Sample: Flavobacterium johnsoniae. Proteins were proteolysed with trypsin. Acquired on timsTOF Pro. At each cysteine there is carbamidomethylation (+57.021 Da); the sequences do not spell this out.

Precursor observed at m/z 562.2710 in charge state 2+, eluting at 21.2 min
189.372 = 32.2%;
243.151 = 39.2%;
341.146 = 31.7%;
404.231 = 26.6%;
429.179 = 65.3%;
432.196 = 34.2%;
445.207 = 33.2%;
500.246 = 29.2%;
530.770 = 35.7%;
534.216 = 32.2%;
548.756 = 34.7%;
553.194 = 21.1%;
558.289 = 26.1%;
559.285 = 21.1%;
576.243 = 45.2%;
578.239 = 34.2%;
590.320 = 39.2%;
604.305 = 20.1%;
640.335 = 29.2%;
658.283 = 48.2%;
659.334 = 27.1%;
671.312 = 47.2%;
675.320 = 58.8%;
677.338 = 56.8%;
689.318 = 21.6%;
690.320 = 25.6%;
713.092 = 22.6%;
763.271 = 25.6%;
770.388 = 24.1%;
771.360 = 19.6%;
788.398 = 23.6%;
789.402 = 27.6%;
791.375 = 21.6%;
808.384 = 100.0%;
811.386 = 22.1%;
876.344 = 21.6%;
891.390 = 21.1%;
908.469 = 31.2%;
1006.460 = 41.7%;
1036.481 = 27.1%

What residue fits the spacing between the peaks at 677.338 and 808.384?
The spacing comes out at 131.046. That corresponds to methionine (M), residue mass 131.040.

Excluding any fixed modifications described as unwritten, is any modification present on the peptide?
Modifications to report: none.

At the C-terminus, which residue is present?
It is threonine (T).

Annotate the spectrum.
590.320  y5
677.338  y6 +S
808.384  y7 +M
1036.481  y9 +EV
534.216  b5
763.271  b7 +DN
891.390  b8 +K
659.334  y6-18
791.375  y7-17
429.179  b4-18

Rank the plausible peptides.
SEVMSDNKIT - 99%

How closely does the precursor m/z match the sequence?
Calc. m/z 562.2686, error +4.2 ppm.